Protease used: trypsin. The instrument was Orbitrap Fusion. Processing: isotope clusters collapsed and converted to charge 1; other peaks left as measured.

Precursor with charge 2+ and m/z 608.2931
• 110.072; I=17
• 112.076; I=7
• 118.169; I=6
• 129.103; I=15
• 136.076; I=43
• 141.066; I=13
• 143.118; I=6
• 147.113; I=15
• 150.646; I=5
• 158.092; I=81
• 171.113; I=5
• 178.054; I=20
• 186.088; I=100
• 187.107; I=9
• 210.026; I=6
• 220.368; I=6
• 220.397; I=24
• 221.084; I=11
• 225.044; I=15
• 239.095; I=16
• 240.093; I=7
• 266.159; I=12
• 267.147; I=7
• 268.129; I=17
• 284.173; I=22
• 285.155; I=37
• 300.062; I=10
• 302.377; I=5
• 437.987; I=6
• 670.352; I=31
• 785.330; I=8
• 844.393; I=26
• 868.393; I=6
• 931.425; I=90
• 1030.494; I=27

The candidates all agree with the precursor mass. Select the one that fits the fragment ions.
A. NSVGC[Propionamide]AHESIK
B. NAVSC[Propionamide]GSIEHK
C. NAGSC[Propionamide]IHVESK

Candidate B: NAVSC[Propionamide]GSIEHK. The b and y ion matches total 1 for A, 8 for B and 3 for C.

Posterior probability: 0.90
Fragment annotation: {"H immonium": 110.07, "y1-H2O": 129.10, "int. AV-CO": 143.12, "y1": 147.11, "a2": 158.09, "int. AV": 171.11, "b2": 186.09, "int. VS": 187.11, "y2-H2O": 266.16, "b3-H2O": 267.15, "b3-NH3": 268.13, "y2": 284.17, "b3": 285.16, "y6": 670.35, "y7": 844.39, "y8": 931.43, "y9": 1030.49}